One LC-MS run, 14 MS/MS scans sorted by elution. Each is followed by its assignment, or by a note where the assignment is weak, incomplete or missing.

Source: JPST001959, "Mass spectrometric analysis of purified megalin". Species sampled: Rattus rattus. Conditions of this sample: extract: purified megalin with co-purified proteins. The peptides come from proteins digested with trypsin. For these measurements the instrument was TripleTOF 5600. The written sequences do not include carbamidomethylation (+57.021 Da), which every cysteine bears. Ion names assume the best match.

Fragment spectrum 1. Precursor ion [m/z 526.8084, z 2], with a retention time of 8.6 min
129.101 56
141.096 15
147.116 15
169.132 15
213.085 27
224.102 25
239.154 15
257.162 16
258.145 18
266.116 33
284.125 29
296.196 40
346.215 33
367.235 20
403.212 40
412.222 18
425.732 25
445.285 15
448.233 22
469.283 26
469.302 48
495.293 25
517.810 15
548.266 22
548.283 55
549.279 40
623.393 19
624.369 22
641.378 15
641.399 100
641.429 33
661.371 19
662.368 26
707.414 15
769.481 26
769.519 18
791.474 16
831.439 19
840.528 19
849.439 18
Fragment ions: 346.215 y3+ +AQK, 445.285 y4+ +V, 641.399 y6+ +PV, 769.481 y7+ +K, 840.528 y8+ +A, 469.302 y9++ +P, 213.085 b2+ +DP, 284.125 b3+ +A, 412.222 b4+ +K, 707.414 b7+ +PVV, 257.162 y2-H2O+, 258.145 y2-NH3+, 624.369 y6-NH3+, 266.116 b3-H2O+, 517.810 parent-H2O++, 296.196 internal PVV, 367.235 internal PVVA, 495.293 internal PVVAQ
Suggested sequence: DPAKPVVAQK, confident
Mass error: -0.3 ppm
Intensity explained: 48%
Backbone bonds with an ion: 6 of 9

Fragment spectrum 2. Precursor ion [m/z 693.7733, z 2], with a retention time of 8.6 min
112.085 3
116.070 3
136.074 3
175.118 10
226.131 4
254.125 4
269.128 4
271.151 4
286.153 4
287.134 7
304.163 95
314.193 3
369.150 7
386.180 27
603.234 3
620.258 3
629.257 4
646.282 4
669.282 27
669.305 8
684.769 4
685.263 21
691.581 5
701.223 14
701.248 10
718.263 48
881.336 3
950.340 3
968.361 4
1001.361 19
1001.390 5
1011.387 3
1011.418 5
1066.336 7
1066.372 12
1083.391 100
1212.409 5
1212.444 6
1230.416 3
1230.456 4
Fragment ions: 175.118 y1+ +R, 304.163 y2+ +E, 669.282 y5+ +YSD, 1001.361 y8+ +CGD, 1230.416 y10+ +ND, 271.151 b2+ +RN, 386.180 b3+ +D, 603.234 b5+ +CG, 718.263 b6+ +D, 881.336 b7+ +Y, 968.361 b8+ +S, 1083.391 b9+ +D, 1212.409 b10+ +E, 286.153 y2-H2O+, 287.134 y2-NH3+, 254.125 b2-NH3+, 369.150 b3-NH3+, 701.223 b6-NH3+, 950.340 b8-H2O+, 1066.336 b9-NH3+, 684.769 parent-H2O++, 685.263 parent-NH3++, 136.074 immonium Y
Suggested sequence: RNDCGDYSDER, confident
Mass error: +3.9 ppm
Intensity explained: 83%
Backbone bonds with an ion: 9 of 10

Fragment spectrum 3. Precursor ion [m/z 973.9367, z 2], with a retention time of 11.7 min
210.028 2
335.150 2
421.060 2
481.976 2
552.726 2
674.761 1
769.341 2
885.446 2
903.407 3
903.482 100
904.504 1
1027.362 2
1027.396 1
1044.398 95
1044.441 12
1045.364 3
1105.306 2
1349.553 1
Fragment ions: no ion series assigned
Suggested sequence: unknown

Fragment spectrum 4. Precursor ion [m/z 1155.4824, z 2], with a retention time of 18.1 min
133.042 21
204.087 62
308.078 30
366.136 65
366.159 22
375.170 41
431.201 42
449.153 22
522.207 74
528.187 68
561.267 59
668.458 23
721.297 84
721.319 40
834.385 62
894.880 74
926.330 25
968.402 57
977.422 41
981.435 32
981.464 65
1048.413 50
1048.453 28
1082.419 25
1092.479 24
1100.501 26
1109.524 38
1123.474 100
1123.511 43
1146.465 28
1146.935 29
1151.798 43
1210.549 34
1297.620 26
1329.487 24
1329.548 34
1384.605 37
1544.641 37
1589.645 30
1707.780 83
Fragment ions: 561.267 y5+, 721.297 y6+ +C, 834.385 y7+ +L, 981.435 y8+ +F, 1109.524 y9+ +Q, 1210.549 y10+ +T, 1384.605 y12+ +SS, 1544.641 y13+ +C, 894.880 y15++ +PM(+15.99), 968.402 y16++ +M(+15.99), 1048.413 y17++ +C, 375.170 b3+ +TLC, 522.207 b4+ +M(+15.99), 926.330 b7+ +PM(+15.99)C, 1329.487 b11+, 1589.645 b13+ +FL, 1092.479 y9-NH3+, 1123.474 parent-CH4SO++, 1146.465 parent-H2O++, 1146.935 parent-NH3++, 133.042 immonium C(cam)
Suggested sequence: TLCM(+15.99)PM(+15.99)CSSTQFLCGNNEK, confident
Mass error: +10.7 ppm
Intensity explained: 55%
Backbone bonds with an ion: 11 of 18

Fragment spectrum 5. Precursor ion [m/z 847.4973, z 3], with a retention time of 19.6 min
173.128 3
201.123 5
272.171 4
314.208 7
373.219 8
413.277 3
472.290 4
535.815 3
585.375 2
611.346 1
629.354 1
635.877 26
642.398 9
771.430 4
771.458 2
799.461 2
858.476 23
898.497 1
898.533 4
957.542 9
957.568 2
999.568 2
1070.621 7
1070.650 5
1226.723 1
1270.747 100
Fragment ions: 1070.650 y9+, 1070.621 b9+, 535.815 b9++, 1270.747 b11+ +LS, 635.877 b11++, 1226.723 y21-NH3++, 173.128 internal LS-CO, 201.123 internal LS, 314.208 internal LSL
Suggested sequence: ASRVLLIWMLSLSRSPVLPVFR, tentative

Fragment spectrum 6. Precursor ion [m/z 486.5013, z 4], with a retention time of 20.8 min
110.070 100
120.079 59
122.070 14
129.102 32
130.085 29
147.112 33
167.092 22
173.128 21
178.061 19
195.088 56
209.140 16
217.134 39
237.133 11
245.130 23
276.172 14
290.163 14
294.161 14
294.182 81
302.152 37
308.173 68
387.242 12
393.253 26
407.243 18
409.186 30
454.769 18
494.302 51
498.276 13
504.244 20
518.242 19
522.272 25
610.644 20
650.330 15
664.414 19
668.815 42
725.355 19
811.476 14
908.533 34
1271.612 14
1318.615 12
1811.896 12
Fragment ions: 147.112 y1+ +K, 294.182 y2+ +F, 393.253 y3+ +V, 494.302 y4+ +T, 664.414 y6+ +GL, 811.476 y7+ +F, 908.533 y8+ +P, 454.769 y8++, 610.644 y16+++, 308.173 b3+ +LGH, 407.243 b4+ +V, 522.272 b5+ +D, 650.330 b6+ +Q, 518.242 b9++ +M(+15.99)TH, 668.815 b12++ +PFG, 725.355 b13++ +L, 129.102 y1-H2O+, 130.085 y1-NH3+, 276.172 y2-H2O+, 1811.896 y16-H2O+, 290.163 b3-H2O+, 1318.615 b12-H2O+, 167.092 internal GH-CO, 195.088 internal GH, 217.134 internal PF-CO, 245.130 internal PF, 302.152 internal PFG, 409.186 internal GHVD, 110.070 immonium H, 120.079 immonium F
Suggested sequence: LGHVDQM(+15.99)THPFGLTVFK, confident
Mass error: -0.5 ppm
Intensity explained: 86%
Backbone bonds with an ion: 13 of 16

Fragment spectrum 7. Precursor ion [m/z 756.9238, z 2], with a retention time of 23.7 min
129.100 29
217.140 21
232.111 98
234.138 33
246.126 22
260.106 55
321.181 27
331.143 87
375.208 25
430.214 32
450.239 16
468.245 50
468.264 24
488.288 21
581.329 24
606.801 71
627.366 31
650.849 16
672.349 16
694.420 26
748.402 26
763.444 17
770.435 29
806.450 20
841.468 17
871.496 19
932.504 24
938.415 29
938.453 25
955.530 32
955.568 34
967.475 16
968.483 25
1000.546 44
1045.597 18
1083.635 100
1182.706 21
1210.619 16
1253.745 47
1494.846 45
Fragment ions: 321.181 y3+ +SSK, 468.245 y4+ +F, 581.329 y5+ +L, 694.420 y6+ +L, 841.468 y7+ +F, 955.530 y8+ +N, 1083.635 y9+ +K, 1182.706 y10+ +V, 1253.745 y11+ +A, 627.366 y11++, 260.106 b2+ +CV, 331.143 b3+ +A, 430.214 b4+ +V, 672.349 b6+ +KN, 932.504 b8+ +FL, 1045.597 b9+ +L, 450.239 y4-H2O+, 232.111 a2+, 748.402 parent-NH3++, 488.288 internal NFLL
Suggested sequence: CVAVKNFLLFSSK, confident
Mass error: +10.6 ppm
Intensity explained: 58%
Backbone bonds with an ion: 9 of 12

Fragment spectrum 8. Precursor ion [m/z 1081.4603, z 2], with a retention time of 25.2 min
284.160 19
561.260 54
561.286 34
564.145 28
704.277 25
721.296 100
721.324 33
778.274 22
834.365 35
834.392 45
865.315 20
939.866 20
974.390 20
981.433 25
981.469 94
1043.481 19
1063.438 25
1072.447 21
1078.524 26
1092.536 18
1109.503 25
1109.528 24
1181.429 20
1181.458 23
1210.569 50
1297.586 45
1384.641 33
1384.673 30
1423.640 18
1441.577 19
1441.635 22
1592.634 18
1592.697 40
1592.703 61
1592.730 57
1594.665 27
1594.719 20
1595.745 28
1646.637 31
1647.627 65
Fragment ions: no ion series assigned
Suggested sequence: unknown

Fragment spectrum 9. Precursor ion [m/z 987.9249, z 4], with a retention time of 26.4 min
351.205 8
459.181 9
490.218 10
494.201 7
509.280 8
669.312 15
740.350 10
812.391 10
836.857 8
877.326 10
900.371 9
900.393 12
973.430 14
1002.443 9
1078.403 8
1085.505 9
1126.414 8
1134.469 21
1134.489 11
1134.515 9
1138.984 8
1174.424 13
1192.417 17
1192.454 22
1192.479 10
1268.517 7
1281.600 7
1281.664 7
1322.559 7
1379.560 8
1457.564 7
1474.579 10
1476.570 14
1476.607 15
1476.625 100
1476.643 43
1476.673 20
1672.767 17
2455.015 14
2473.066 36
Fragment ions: 351.205 y3+ +GFK, 509.280 y5+ +AS, 669.312 y6+ +C, 740.350 y7+ +A, 900.371 y8+ +C, 494.201 y9++ +S, 1134.469 y10+ +F, 1322.559 y12+ +GM, 1379.560 y13+ +G, 1476.607 y14+ +P, 1672.767 y16+ +PV, 836.857 y16++, 973.430 y18++ +CL, 459.181 b5+, 877.326 b9+, 1078.403 b11+ +SN, 1192.417 b12+ +N, 1474.579 b15+ +PNA, 2473.066 b23+, 1085.505 y20-NH3++, 1174.424 b12-H2O+, 1457.564 b15-NH3+, 2455.015 b23-H2O+, 490.218 internal PGGMF
Suggested sequence: NAADSSNGCSNNPNACQQICLPVPGGMFSCACASGFK, fairly confident
Mass error: +12.5 ppm
Intensity explained: 49%
Backbone bonds with an ion: 17 of 36

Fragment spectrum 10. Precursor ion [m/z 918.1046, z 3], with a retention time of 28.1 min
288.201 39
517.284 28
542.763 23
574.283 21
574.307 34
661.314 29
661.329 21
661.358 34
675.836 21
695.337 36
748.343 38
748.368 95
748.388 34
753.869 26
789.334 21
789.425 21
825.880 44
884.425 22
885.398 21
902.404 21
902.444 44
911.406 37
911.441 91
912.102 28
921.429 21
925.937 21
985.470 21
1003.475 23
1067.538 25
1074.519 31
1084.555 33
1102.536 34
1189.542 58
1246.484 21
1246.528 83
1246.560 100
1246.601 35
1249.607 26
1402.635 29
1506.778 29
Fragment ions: 288.201 y2+ +LR, 661.329 y6+, 748.368 y7+ +S, 911.406 y8+ +Y, 1246.528 y11+ +GDY, 1402.635 y13+ +GV, 825.880 y15++ +FT, 925.937 y17++ +TV, 789.334 b8+, 902.404 b9+ +I, 1003.475 b10+ +T, 1102.536 b11+ +V, 1249.607 b12+ +F, 884.425 b9-H2O+, 885.398 b9-NH3+, 985.470 b10-H2O+, 912.102 parent-H2O+++
Suggested sequence: NASTDNSVITVFTGVGDYYSSGNDLR, fairly confident
Mass error: +10.7 ppm
Intensity explained: 41%
Backbone bonds with an ion: 11 of 25

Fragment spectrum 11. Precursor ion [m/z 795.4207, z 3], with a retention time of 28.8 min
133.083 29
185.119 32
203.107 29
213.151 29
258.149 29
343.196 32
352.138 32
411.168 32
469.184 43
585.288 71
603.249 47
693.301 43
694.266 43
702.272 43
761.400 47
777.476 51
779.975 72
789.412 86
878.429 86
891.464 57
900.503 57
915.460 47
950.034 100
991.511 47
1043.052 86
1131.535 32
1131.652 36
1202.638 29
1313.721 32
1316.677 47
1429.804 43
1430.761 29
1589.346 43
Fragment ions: 1202.638 y10+, 1316.677 y11+ +N, 900.503 y16++, 950.034 y17++ +V, 585.288 b5+, 469.184 b4-NH3+, 789.412 parent-H2O+++, 258.149 internal VGT
Suggested sequence: NGQWVGTVLLNACEIIERPSK, fairly confident
Mass error: +3.5 ppm
Intensity explained: 30%
Backbone bonds with an ion: 4 of 20

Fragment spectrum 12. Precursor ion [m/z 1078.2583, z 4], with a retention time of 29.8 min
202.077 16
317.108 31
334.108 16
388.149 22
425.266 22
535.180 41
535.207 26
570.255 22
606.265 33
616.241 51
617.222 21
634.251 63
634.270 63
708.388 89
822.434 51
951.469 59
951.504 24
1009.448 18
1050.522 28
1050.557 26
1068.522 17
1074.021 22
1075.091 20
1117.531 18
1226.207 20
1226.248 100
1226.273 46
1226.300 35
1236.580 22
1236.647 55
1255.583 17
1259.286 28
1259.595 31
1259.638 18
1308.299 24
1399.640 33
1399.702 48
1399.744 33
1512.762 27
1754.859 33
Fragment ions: 425.266 y3+ +IHR, 708.388 y6+ +PGE, 822.434 y7+ +N, 951.469 y8+ +E, 1050.522 y9+ +V, 1399.702 y11+ +YW, 1512.762 y12+ +I, 1117.531 y18++, 1255.583 y20++ +EF, 1226.248 y31+++, 1259.286 y32+++ +V, 1308.299 y33+++ +M(+15.99), 317.108 b3+ +SND, 388.149 b4+ +A, 535.180 b5+ +M(+15.99), 634.251 b6+ +V, 570.255 b6-CH4SO+, 616.241 b6-H2O+, 617.222 b6-NH3+, 334.108 internal DAM(+15.99)
Suggested sequence: SNDAM(+15.99)VPISGIQHGYDVEFDDSEQFIYWVENPGEIHR, fairly confident
Mass error: +16.4 ppm
Intensity explained: 57%
Backbone bonds with an ion: 13 of 36

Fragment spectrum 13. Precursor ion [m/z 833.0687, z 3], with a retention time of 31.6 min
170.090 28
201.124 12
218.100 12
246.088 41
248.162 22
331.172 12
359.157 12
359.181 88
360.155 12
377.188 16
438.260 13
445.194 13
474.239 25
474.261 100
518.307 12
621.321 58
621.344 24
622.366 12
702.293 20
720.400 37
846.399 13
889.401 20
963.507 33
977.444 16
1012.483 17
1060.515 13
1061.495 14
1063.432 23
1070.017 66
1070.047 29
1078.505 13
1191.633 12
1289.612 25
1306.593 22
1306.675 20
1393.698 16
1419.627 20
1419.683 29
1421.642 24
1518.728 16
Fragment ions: 248.162 y2+ +TK, 474.261 y4+ +PE, 621.321 y5+ +F, 720.400 y6+ +V, 1419.683 y12+, 1070.017 y18++, 246.088 b2+ +NM, 359.181 b3+ +I, 846.399 b7+, 977.444 b8+ +M, 1306.593 b11+ +TID, 1421.642 b12+ +D, 1289.612 y11-NH3+, 1012.483 y17-H2O++, 1061.495 y18-NH3++, 218.100 a2+, 445.194 internal TIDD
Suggested sequence: NMIPFDQMTIDDLNEVFPETK, fairly confident
Mass error: +11.6 ppm
Intensity explained: 59%
Backbone bonds with an ion: 11 of 20

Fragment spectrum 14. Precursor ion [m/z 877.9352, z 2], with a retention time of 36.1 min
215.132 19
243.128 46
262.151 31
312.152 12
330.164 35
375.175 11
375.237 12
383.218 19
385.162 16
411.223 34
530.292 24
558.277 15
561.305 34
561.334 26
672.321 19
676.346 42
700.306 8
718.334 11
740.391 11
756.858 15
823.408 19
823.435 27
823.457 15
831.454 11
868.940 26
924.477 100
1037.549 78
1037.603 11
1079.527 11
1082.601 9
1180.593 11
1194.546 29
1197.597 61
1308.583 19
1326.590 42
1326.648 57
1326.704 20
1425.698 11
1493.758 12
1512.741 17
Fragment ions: 262.151 y2+ +SR, 375.237 y3+ +I, 561.305 y4+ +W, 676.346 y5+ +D, 823.408 y6+ +F, 1037.549 y8+ +LT, 1326.590 y10+ +EC, 1425.698 y11+ +V, 1512.741 y12+ +S, 756.858 y12++, 330.164 b3+ +LES, 558.277 b5+ +VE, 1079.527 b9+, 1194.546 b10+ +D, 1308.583 y10-H2O+, 312.152 b3-H2O+, 411.223 b4-H2O+, 700.306 b6-H2O+
Suggested sequence: LESVECLTFDWISR, confident
Mass error: +12.1 ppm
Intensity explained: 45%
Backbone bonds with an ion: 10 of 13